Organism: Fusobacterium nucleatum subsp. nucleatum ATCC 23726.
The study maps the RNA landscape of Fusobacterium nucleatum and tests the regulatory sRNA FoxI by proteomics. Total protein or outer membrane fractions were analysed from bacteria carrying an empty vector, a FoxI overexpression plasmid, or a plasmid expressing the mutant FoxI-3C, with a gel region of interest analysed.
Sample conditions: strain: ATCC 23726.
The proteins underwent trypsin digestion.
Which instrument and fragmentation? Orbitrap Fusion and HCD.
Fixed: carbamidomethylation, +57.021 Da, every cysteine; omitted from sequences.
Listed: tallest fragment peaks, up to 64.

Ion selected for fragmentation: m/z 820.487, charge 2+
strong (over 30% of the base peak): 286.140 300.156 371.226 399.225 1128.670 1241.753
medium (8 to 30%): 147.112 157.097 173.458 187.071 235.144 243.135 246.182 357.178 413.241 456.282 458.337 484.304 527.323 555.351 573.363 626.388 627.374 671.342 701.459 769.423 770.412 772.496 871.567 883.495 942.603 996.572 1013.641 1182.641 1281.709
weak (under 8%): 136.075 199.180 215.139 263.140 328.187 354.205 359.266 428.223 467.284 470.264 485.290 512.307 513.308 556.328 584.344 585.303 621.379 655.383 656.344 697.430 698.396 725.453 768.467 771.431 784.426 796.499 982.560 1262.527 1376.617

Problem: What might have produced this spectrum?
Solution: VGEIIDAAVAKDVIVK (0.99)

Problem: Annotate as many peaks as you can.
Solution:
147.11 → y_1 +K
246.18 → y_2 +V
359.27 → y_3 +I
458.34 → y_4 +V
573.36 → y_5 +D
701.46 → y_6 +K
772.50 → y_7 +A
871.57 → y_8 +V
942.60 → y_9 +A
1013.64 → y_10 +A
1128.67 → y_11 +D
1241.75 → y_12 +I
621.38 → y_12^2
157.10 → b_2 +VG
286.14 → b_3 +E
399.23 → b_4 +I
512.31 → b_5 +I
769.42 → b_8 +DAA
1182.64 → b_12
1281.71 → b_13 +V
555.35 → y_5-18
187.07 → internal GE
215.14 → internal EI-28
243.14 → internal EI
300.16 → internal GEI
328.19 → internal DVI
357.18 → internal DAAV
413.24 → internal GEII
456.28 → internal KDVI